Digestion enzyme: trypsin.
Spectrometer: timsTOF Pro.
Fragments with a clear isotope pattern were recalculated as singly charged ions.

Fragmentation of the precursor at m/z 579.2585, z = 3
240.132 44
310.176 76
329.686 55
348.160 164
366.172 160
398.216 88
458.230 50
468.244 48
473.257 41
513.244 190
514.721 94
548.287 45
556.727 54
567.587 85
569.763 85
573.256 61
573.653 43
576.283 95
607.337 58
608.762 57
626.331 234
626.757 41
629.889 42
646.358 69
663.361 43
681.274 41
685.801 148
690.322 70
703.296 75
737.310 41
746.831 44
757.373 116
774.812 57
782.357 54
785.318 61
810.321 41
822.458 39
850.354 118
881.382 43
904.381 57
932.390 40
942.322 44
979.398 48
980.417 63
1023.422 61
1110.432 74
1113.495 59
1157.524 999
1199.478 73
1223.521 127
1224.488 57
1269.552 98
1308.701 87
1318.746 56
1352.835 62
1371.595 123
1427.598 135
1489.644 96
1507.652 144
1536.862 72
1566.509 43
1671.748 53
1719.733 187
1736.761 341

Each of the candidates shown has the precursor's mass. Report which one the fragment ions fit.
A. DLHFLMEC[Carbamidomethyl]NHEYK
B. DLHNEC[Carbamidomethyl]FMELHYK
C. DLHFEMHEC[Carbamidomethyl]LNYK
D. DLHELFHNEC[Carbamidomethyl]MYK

Choose A, DLHFLMEC[Carbamidomethyl]NHEYK.

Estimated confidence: 0.99
Labelled peaks:
* 310.176 = y2
* 366.172 = b3
* 513.244 = b4
* 514.721 = b8-H2O++
* 573.256 = precursor-H2O+++
* 576.283 = y4
* 626.331 = b5
* 685.801 = y10++
* 690.322 = y5
* 757.373 = b6
* 850.354 = y6
* 979.398 = y7
* 1110.432 = y8
* 1223.521 = y9
* 1489.644 = y11-H2O
* 1507.652 = y11